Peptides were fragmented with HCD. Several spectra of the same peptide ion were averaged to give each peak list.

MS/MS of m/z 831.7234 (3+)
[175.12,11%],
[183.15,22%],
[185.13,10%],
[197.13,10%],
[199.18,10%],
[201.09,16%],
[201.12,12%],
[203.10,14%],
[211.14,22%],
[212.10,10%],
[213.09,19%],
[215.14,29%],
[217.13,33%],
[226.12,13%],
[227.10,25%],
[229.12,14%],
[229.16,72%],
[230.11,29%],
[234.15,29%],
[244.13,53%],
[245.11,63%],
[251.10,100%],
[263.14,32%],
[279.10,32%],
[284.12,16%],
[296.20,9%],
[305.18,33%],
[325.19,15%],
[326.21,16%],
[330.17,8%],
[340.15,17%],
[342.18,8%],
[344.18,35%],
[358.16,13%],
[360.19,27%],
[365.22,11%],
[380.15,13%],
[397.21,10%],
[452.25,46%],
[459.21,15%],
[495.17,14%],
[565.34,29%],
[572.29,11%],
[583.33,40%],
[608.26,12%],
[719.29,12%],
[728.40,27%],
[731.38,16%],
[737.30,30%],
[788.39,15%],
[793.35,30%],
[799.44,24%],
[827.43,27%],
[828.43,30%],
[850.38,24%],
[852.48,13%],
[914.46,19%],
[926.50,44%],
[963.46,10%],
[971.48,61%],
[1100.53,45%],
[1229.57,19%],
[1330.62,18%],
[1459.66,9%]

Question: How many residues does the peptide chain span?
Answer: 22 amino acid residues.

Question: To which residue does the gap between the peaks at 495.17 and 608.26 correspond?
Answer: gap=113.09; residue=leucine or isoleucine (L/I); residue mass=113.08

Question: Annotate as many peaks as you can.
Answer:
234.15 y2
305.18 y3
452.25 y4
565.34 y5
728.40 y6
799.44 y7
914.46 y8
971.48 y9
1100.53 y10
1229.57 y11
1330.62 y12
1459.66 y13
279.10 b2
380.15 b3
495.17 b4
608.26 b5
737.30 b6
850.38 b7
963.46 b8
719.29 b6-H2O
251.10 a2
330.17 TDL internal
340.15 DLE-H2O internal
358.16 DLE internal
459.21 TDLE internal

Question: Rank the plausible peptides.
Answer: DYTDLEILAETEEGDAYLFASK
Chance of being right: 99%
Other possibilities: none close

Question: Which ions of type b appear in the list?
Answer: b2, b3, b4, b5, b6, b7 and b8.

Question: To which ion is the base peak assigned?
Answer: That peak, m/z 251.10, is a2: the first 2 residues (DY), charge 1+, minus CO.

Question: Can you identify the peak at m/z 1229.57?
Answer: That's y11 at m/z 1229.57, in other words the last 11 residues (EEGDAYLFASK), charge 1+.

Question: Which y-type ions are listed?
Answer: y2, y3, y4, y5, y6, y7, y8, y9, y10, y11, y12 and y13.